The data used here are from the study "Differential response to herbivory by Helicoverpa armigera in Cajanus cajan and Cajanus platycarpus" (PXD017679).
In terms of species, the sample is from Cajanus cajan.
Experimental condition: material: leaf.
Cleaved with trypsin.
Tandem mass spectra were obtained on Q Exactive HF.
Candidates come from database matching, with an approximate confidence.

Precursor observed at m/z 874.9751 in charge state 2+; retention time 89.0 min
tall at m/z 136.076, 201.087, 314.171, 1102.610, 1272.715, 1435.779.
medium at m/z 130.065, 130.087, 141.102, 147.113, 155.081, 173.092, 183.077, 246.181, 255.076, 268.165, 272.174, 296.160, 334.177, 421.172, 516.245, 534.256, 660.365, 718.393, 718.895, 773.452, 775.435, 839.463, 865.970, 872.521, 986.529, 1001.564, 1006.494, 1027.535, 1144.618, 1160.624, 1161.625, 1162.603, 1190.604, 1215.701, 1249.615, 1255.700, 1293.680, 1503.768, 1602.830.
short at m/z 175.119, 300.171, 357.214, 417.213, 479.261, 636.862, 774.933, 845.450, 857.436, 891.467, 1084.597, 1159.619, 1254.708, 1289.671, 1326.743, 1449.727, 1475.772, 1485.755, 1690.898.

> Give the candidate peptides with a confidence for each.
{"EAIYGLTEVLREEVK": 0.99}

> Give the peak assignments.
130.087 -> y1-17 | 136.076 -> Imm-Y | 147.113 -> y1 | 173.092 -> a2 | 183.077 -> b2-18 | 201.087 -> b2 | 246.181 -> y2 | 296.160 -> b3-18 | 314.171 -> b3 | 334.177 -> int IYG | 357.214 -> y3-18 | 516.245 -> b5-18 | 534.256 -> b5 | 636.862 -> y11^2 | 660.365 -> y5 | 718.393 -> y12^2 | 718.895 -> y12^2+i | 773.452 -> y6 | 774.933 -> y13^2 | 865.970 -> parent-18^2 | 872.521 -> y7 | 1001.564 -> y8 | 1084.597 -> y9-18 | 1102.610 -> y9 | 1215.701 -> y10 | 1254.708 -> y11-18 | 1255.700 -> y11-17 | 1272.715 -> y11 | 1435.779 -> y12 | 1475.772 -> a13 | 1485.755 -> b13-18 | 1503.768 -> b13 | 1602.830 -> b14

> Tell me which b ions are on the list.
b2, b3, b5, b13 and b14.

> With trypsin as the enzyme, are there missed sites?
Yes, 1; the enzyme did not cut after R11.

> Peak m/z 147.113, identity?
Identity of m/z 147.113: y1 - the last residue (K), charge 1+.